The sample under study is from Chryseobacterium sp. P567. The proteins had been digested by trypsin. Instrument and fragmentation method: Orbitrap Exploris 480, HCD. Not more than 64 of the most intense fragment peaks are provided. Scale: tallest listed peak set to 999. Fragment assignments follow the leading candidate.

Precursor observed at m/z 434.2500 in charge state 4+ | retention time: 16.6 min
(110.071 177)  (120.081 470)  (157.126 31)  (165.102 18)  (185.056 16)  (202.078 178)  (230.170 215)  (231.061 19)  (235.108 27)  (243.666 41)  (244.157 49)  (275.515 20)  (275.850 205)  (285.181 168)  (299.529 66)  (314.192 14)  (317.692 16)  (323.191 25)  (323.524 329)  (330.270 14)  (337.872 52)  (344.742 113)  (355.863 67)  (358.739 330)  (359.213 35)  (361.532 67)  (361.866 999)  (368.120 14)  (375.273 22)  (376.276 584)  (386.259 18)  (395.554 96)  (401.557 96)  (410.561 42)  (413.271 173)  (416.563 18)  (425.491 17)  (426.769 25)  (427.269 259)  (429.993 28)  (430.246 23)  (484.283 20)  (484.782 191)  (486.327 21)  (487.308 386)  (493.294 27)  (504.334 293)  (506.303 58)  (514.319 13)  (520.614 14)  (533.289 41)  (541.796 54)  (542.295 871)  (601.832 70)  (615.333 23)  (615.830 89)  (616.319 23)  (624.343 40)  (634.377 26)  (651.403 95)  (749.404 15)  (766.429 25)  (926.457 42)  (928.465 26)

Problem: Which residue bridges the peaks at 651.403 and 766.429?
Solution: Observed difference: 115.026. Matching residue: aspartate (D). Residue mass: 115.027.

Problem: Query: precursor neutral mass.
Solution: 1732.971 Da = 4 × (m/z − 1.00728).

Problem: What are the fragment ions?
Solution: 110.07 (imm. H), 120.08 (imm. F), 230.17 (intact tag), 231.06 (int DD), 244.16 (y2-NH3++), 285.18 (b3+++), 317.69 (y3-NH3++), 323.52 (b4+++), 358.74 (b2++), 359.21 (b1), 361.87 (b5+++), 368.12 (int HDD), 376.28 (y1), 427.27 (b3++), 429.99 (parent-NH3++++), 430.25 (parent-NH3++++ iso1), 484.78 (b4++), 486.33 (y2-H2O), 487.31 (y2-NH3), 504.33 (y2), 533.29 (b5-H2O++), 542.30 (b5++), 615.83 (b6++), 634.38 (y3-NH3), 651.40 (y3), 749.40 (y4-NH3), 766.43 (y4)

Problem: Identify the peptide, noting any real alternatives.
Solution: [TMT6plex]-EK[TMT6plex]HDDFQK[TMT6plex] [99%]

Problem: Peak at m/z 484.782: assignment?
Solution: Ion: b4++. m/z: 484.782. Corresponds to the first 4 residues (EKHD), charge 2+.